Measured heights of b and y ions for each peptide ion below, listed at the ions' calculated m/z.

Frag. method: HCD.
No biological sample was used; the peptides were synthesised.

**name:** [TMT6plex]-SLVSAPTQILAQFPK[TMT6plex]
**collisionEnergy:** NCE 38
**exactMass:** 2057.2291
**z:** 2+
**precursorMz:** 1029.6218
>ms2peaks
m/z: 317.202; relInt: 22; label: b1
m/z: 376.276; relInt: 18; label: y1
m/z: 430.286; relInt: 35; label: b2
m/z: 473.328; relInt: 100; label: y2
m/z: 529.355; relInt: 39; label: b3
m/z: 616.387; relInt: 44; label: b4
m/z: 620.397; relInt: 26; label: y3
m/z: 686.414; relInt: 2; label: y10 2+
m/z: 687.424; relInt: 44; label: b5
m/z: 748.456; relInt: 11; label: y4
m/z: 784.477; relInt: 2; label: b6
m/z: 819.493; relInt: 14; label: y5
m/z: 885.524; relInt: 5; label: b7
m/z: 932.577; relInt: 10; label: y6
m/z: 1013.583; relInt: 15; label: b8
m/z: 1045.661; relInt: 3; label: y7
m/z: 1126.667; relInt: 9; label: b9
m/z: 1173.719; relInt: 2; label: y8
m/z: 1239.751; relInt: 6; label: b10
m/z: 1310.788; relInt: 4; label: b11
m/z: 1371.820; relInt: 6; label: y10
m/z: 1438.847; relInt: 3; label: b12
m/z: 1529.889; relInt: 2; label: y12
END

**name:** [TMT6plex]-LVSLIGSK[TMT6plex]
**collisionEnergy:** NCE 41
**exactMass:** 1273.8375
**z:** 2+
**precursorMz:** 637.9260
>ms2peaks
m/z: 343.254; relInt: 100; label: b1
m/z: 376.276; relInt: 28; label: y1
m/z: 442.323; relInt: 52; label: b2
m/z: 463.308; relInt: 22; label: y2
m/z: 520.329; relInt: 79; label: y3
m/z: 529.355; relInt: 76; label: b3
m/z: 633.413; relInt: 41; label: y4
m/z: 642.439; relInt: 52; label: b4
m/z: 746.497; relInt: 16; label: y5
m/z: 755.523; relInt: 23; label: b5
m/z: 812.544; relInt: 10; label: b6
m/z: 833.529; relInt: 36; label: y6
m/z: 899.576; relInt: 5; label: b7
m/z: 932.598; relInt: 21; label: y7
END

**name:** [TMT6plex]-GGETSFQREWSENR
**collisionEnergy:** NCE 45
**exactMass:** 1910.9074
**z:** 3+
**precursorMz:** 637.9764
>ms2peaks
m/z: 175.119; relInt: 100; label: y1
m/z: 287.192; relInt: 15; label: b1
m/z: 289.162; relInt: 94; label: y2
m/z: 344.213; relInt: 31; label: b2
m/z: 418.204; relInt: 10; label: y3
m/z: 473.256; relInt: 81; label: b3
m/z: 488.733; relInt: 2; label: y7 2+
m/z: 505.237; relInt: 40; label: y4
m/z: 546.785; relInt: 13; label: b8 2+
m/z: 552.763; relInt: 2; label: y8 2+
m/z: 574.303; relInt: 59; label: b4
m/z: 611.307; relInt: 10; label: b9 2+
m/z: 626.297; relInt: 3; label: y9 2+
m/z: 661.335; relInt: 78; label: b5
m/z: 669.813; relInt: 4; label: y10 2+
m/z: 691.316; relInt: 51; label: y5
m/z: 704.346; relInt: 5; label: b10 2+
m/z: 720.337; relInt: 4; label: y11 2+
m/z: 747.862; relInt: 5; label: b11 2+
m/z: 808.404; relInt: 20; label: b6
m/z: 812.384; relInt: 3; label: b12 2+
m/z: 813.369; relInt: 2; label: y13 2+
m/z: 820.358; relInt: 33; label: y6
m/z: 869.405; relInt: 4; label: b13 2+
m/z: 936.462; relInt: 16; label: b7
m/z: 1251.587; relInt: 2; label: y9
m/z: 1338.619; relInt: 2; label: y10
m/z: 1439.666; relInt: 5; label: y11
END

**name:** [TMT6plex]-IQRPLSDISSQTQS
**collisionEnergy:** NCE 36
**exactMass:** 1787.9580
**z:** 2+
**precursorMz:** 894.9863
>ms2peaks
m/z: 106.050; relInt: 3; label: y1
m/z: 234.108; relInt: 14; label: y2
m/z: 335.156; relInt: 12; label: y3
m/z: 343.254; relInt: 18; label: b1
m/z: 463.215; relInt: 1; label: y4
m/z: 471.313; relInt: 14; label: b2
m/z: 520.309; relInt: 100; label: b7 2+
m/z: 576.851; relInt: 9; label: b8 2+
m/z: 620.367; relInt: 14; label: b9 2+
m/z: 627.414; relInt: 15; label: b3
m/z: 663.883; relInt: 18; label: b10 2+
m/z: 727.912; relInt: 41; label: b11 2+
m/z: 778.436; relInt: 23; label: b12 2+
m/z: 837.551; relInt: 3; label: b5
m/z: 842.465; relInt: 16; label: b13 2+
m/z: 924.583; relInt: 2; label: b6
m/z: 1039.610; relInt: 32; label: b7
m/z: 1152.694; relInt: 5; label: b8
m/z: 1239.726; relInt: 5; label: b9
m/z: 1326.758; relInt: 6; label: b10
m/z: 1446.718; relInt: 1; label: y13
m/z: 1454.816; relInt: 5; label: b11
m/z: 1555.864; relInt: 1; label: b12
END

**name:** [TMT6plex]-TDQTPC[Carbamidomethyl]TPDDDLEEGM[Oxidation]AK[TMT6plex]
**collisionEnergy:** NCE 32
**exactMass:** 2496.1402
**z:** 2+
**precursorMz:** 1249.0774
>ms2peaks
m/z: 331.218; relInt: 10; label: b1
m/z: 376.276; relInt: 27; label: y1
m/z: 446.245; relInt: 71; label: b2
m/z: 447.313; relInt: 17; label: y2
m/z: 574.303; relInt: 37; label: b3
m/z: 651.370; relInt: 17; label: y4
m/z: 675.351; relInt: 100; label: b4
m/z: 780.412; relInt: 10; label: y5
m/z: 909.455; relInt: 5; label: y6
m/z: 932.435; relInt: 12; label: b6
m/z: 1022.539; relInt: 17; label: y7
m/z: 1033.482; relInt: 24; label: b7
m/z: 1137.566; relInt: 15; label: y8
m/z: 1245.562; relInt: 12; label: b9
m/z: 1252.593; relInt: 7; label: y9
m/z: 1360.589; relInt: 12; label: b10
m/z: 1464.673; relInt: 10; label: y11
m/z: 1475.616; relInt: 7; label: b11
END

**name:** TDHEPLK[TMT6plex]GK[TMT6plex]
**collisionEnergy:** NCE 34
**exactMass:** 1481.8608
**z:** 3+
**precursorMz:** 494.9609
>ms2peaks
m/z: 354.141; relInt: 13; label: b3
m/z: 376.276; relInt: 2; label: y1
m/z: 395.781; relInt: 3; label: y3 2+
m/z: 433.297; relInt: 15; label: y2
m/z: 452.323; relInt: 3; label: y4 2+
m/z: 483.183; relInt: 10; label: b4
m/z: 500.850; relInt: 100; label: y5 2+
m/z: 565.371; relInt: 19; label: y6 2+
m/z: 633.900; relInt: 3; label: y7 2+
END